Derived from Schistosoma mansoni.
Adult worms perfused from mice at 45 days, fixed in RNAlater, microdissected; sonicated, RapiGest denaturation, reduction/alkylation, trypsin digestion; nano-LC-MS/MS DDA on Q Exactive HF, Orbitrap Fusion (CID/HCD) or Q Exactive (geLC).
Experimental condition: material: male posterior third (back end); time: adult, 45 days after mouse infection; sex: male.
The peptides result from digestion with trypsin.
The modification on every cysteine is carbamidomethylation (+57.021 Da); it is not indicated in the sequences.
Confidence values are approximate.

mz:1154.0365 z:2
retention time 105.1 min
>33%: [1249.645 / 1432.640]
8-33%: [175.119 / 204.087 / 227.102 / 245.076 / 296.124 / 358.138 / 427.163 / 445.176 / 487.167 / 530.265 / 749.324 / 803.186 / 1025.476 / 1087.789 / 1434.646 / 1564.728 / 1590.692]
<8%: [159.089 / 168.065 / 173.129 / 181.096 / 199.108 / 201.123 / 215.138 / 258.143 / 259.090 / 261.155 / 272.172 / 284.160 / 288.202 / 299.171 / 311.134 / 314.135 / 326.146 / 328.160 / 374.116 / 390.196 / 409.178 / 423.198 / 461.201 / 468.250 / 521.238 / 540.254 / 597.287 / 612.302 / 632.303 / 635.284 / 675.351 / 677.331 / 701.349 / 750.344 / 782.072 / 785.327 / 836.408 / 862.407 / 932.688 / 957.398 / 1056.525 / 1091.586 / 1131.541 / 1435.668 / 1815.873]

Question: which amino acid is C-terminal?
K, lysine.

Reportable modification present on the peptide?
No, there is none to report.

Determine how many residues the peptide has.
Residue count: 20.

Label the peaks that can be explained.
390.20 → y3 +NEK
521.24 → y4 +M
635.28 → y5 +N
749.32 → y6 +N
862.41 → y7 +I
1025.48 → y8 +Y
677.33 → y11++ +NTI
1564.73 → y13 +PN
358.14 → b3 +MPE
445.18 → b4 +S
258.14 → y2-H2O
427.16 → b4-H2O
540.25 → b5-H2O
296.12 → internal PES-H2O
299.17 → internal IGQ
314.14 → internal PES
326.15 → internal PNN
612.30 → internal PESIGQ

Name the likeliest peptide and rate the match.
MPESIGQPNNTIYINNMNEK (99%)